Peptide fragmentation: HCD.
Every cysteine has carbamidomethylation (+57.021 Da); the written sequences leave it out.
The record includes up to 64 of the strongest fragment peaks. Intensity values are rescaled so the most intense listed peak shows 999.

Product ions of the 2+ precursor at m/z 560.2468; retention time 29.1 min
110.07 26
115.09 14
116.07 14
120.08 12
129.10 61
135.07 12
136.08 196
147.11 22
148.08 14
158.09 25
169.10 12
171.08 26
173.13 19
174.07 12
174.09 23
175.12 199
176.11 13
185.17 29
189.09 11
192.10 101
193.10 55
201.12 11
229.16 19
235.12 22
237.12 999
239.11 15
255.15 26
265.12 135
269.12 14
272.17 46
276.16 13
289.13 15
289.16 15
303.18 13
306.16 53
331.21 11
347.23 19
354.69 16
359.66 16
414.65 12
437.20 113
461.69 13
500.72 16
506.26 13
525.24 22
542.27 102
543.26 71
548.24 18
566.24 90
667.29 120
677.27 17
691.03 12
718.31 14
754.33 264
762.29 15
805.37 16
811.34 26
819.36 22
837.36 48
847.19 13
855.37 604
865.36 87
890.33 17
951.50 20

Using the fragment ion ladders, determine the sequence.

Given a precursor m/z of 560.2468 and a charge of 2+, the neutral mass equals 1118.479 Da.

y-ion series, C-terminus onward, starting at 19.018 (water plus a proton):
y1 175.12: +156.10 = R
y2 306.16: +131.04 = M
y3 437.20: +131.04 = M
y4 566.24: +129.04 = E
y5 667.29: +101.05 = T
y6 754.33: +87.04 = S
y7 855.37: +101.04 = T
Interval from the last y ion to the full peptide (MH+): 264.12 = a gap, perhaps T + Y

Combined: [264.12 Da]TSTEMMR. These steps give only the mass of each gap.

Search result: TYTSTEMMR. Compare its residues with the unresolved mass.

264.12 = TY (calculated 264.111)
Calculated mass 1118.474 Da; observed 1118.479 Da.

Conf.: 99%
Peak annotations:
mz,ion
237.12,a2
855.37,y7
754.33,y6
175.12,y1
136.08,immonium Y
265.12,b2
667.29,y5
437.20,y3
566.24,y4
306.16,y2
837.36,y7-H2O
171.08,internal TS-H2O
158.09,y1-NH3
548.24,y4-H2O
500.72,y8-H2O++
289.13,y2-NH3
189.09,internal TS